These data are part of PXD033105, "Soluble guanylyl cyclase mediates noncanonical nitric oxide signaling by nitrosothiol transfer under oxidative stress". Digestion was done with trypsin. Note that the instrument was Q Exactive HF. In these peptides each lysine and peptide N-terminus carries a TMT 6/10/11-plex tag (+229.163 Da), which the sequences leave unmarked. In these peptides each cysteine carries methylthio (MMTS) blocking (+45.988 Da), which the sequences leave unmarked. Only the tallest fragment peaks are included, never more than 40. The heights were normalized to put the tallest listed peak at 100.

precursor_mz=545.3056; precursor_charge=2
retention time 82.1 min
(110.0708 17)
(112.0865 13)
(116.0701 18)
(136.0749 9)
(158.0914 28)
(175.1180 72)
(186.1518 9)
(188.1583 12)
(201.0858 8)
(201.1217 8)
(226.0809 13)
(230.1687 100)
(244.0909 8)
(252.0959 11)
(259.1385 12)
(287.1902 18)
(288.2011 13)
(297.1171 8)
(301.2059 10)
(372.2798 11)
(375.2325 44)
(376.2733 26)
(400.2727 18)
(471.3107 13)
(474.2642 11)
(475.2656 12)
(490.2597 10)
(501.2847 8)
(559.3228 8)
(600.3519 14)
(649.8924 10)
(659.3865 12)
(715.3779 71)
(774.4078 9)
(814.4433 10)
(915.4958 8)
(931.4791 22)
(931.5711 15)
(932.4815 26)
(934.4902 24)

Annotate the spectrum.
y_1 at 175.1180, y_3 at 375.2325, y_4 at 490.2597, b_1 at 287.1902, b_2 at 400.2727, b_3 at 471.3107, b_4 at 600.3519, b_5 at 715.3779, b_6 at 814.4433, b_7 at 915.4958, y_1-NH3 at 158.0914, y_2-NH3 at 259.1385, a_2 at 372.2798, int. AE at 201.0858, int. VT at 201.1217, R-NH3 immonium at 112.0865, cleaved tag at 230.1687

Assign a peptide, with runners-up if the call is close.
{"GLAEDVTR": "99%"}

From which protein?
Paralemmin-1 (Palm, Q9Z0P4, Mus musculus), residues 257 to 264; number of other genes with the same peptide: 1.